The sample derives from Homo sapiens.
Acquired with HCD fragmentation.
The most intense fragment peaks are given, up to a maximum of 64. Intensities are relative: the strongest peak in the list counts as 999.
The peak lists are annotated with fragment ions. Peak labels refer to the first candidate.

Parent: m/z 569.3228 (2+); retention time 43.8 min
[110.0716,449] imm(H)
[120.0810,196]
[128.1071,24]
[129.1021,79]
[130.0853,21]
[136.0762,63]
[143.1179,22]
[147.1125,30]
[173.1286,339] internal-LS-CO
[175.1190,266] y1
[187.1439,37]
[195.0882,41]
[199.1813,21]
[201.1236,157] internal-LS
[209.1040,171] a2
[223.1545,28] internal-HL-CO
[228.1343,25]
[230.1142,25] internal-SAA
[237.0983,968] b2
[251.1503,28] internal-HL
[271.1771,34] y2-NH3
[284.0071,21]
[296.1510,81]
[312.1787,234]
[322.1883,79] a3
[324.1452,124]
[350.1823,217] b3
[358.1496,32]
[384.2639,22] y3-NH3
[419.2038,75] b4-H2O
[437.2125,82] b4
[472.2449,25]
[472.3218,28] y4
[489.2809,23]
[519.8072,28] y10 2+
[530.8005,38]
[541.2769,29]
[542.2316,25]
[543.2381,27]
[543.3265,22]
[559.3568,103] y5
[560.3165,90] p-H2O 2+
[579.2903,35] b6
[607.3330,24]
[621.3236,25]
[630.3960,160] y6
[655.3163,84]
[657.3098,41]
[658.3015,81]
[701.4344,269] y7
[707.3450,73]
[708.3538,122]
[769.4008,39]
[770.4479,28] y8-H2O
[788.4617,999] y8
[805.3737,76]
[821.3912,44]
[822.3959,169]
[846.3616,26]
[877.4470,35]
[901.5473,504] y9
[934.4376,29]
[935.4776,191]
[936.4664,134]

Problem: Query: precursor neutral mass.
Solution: M = (m/z − 1.00728) × 2 = 1136.631 Da.

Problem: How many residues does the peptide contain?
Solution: Residues: 11.

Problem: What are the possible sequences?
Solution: (+42.01)-GHLSAASALLR [99%]